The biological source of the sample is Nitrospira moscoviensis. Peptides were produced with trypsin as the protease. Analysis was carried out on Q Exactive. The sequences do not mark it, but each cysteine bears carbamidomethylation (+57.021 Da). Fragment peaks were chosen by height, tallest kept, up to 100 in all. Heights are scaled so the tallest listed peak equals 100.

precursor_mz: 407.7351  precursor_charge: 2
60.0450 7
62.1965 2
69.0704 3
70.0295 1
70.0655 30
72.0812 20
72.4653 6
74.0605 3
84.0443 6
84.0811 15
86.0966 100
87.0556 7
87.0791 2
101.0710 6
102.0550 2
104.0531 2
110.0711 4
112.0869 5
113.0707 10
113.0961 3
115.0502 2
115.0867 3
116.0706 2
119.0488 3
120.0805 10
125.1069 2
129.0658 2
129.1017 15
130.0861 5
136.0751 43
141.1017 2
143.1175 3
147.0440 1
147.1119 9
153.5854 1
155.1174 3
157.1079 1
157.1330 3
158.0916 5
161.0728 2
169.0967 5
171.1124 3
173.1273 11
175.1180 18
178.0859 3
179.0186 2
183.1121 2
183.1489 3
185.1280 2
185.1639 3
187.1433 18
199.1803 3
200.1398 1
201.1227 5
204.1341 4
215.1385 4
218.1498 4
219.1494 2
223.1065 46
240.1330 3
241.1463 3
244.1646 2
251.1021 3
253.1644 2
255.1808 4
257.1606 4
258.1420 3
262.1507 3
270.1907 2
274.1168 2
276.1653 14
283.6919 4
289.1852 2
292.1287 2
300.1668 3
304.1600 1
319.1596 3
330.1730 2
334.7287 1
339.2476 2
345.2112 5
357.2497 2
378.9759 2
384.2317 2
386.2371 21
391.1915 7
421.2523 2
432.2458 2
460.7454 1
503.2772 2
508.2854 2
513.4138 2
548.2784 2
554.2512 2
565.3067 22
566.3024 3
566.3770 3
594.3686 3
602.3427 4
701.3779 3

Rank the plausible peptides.
1) LSLDPAAK, 99%

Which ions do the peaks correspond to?
60.0450 -> immonium S, 70.0655 -> immonium P, 84.0811 -> immonium K-NH3, 86.0966 -> immonium L/I, 129.1017 -> y1-H2O, 130.0861 -> y1-NH3, 147.1119 -> y1, 173.1273 -> a2, 183.1121 -> b2-H2O, 200.1398 -> y2-H2O, 201.1227 -> b2, 218.1498 -> y2, 240.1330 -> int PAA, 289.1852 -> y3, 386.2371 -> y4, 701.3779 -> y7

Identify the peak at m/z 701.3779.
That peak, m/z 701.3779, is y7: the last 7 residues (SLDPAAK), charge 1+.

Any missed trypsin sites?
The peptide contains none.